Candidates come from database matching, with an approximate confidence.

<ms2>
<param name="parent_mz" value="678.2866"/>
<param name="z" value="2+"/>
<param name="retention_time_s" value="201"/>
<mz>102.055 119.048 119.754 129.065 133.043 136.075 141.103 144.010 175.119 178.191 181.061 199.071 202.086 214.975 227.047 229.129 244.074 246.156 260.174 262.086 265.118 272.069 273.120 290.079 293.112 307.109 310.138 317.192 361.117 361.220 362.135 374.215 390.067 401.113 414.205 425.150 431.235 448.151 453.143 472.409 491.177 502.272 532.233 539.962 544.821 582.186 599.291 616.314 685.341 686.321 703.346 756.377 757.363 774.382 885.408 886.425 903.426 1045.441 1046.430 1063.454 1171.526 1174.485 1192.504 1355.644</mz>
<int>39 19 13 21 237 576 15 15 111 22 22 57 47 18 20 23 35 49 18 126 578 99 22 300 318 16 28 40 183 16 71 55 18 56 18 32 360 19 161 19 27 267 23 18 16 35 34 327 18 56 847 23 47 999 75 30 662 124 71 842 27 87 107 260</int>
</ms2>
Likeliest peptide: YEC[+57.0215]EASNAGGAAR
Confidence: almost certain, 99%
Modifications: carbamidomethylation on C3
Precursor error: +1.1 ppm
Intensity explained: 90%
Measured neutral mass: 1354.559 Da
Order taken from the database: none
Assignments: 102.06: immonium E, 129.07: int(AG), 133.04: immonium C(cam), 136.08: immonium Y, 175.12: y1, 229.13: y2-NH3, 246.16: y2, 262.09: int(EC[+57.0215]-CO), 265.12: a2, 272.07: int(EC[+57.0215]-H2O), 273.12: int(ASN), 290.08: int(EC[+57.0215]), 293.11: b2, 317.19: y3, 361.12: int(C[+57.0215]EA), 374.22: y4, 414.21: y5-NH3, 425.15: a3, 431.24: y5, 448.15: int(C[+57.0215]EAS), 453.14: b3, 502.27: y6, 532.23: y11^2+, 582.19: b4, 599.29: y7-NH3, 616.31: y7, 685.34: y8-H2O, 686.32: y8-NH3, 703.35: y8, 756.38: y9-H2O, 757.36: y9-NH3, 774.38: y9, 885.41: y10-H2O, 903.43: y10, 1045.44: y11-H2O, 1046.43: y11-NH3, 1063.45: y11, 1174.49: y12-H2O, 1192.50: y12

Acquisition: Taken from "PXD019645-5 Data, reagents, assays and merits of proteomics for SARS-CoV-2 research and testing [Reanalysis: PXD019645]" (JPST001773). The protease here was trypsin. The spectra were recorded on Orbitrap Fusion Lumos.